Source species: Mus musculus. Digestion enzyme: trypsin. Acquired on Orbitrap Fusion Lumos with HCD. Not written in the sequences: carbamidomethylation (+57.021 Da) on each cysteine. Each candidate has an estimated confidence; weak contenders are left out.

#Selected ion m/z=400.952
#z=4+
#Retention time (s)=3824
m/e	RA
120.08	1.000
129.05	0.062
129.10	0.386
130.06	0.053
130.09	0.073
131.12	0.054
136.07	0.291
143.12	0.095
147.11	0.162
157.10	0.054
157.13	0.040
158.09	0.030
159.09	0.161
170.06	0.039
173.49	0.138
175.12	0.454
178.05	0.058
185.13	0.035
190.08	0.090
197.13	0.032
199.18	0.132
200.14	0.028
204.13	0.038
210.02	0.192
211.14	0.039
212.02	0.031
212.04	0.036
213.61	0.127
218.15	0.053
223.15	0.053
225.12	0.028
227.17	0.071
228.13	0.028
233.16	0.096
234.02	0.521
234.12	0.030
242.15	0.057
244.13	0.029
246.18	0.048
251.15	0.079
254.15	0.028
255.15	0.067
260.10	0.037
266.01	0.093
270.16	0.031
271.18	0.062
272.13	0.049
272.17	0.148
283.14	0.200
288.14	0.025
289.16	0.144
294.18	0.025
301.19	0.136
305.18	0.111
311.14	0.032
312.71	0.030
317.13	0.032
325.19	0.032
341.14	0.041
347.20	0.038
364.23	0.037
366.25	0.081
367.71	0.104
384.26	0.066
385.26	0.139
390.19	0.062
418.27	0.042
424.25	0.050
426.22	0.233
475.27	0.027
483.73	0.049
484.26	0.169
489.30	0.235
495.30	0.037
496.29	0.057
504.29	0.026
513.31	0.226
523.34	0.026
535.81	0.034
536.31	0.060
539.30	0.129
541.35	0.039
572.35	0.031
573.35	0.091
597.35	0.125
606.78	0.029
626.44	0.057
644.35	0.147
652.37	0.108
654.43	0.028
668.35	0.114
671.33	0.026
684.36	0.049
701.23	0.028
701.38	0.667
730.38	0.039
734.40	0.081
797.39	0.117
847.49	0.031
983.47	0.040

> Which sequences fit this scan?
FIKDNWEELHNR - 0.99

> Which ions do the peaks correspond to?
175.12 → y1
289.16 → y2
426.22 → y3
213.61 → y3++
539.30 → y4
270.16 → y4++
668.35 → y5
797.39 → y6
983.47 → y7
606.78 → y9++
504.29 → b4
158.09 → y1-NH3
272.13 → y2-NH3
390.19 → y6-H2O++
483.73 → y7-NH3++
244.13 → b4-NH3++
233.16 → a2
120.08 → immonium F
159.09 → immonium W
Looks chimeric with: FYALSAK [z=2] - y1 147.11, y2 218.15, y3 305.18, b2 311.14, y4 418.27, y5 489.30, y6 652.37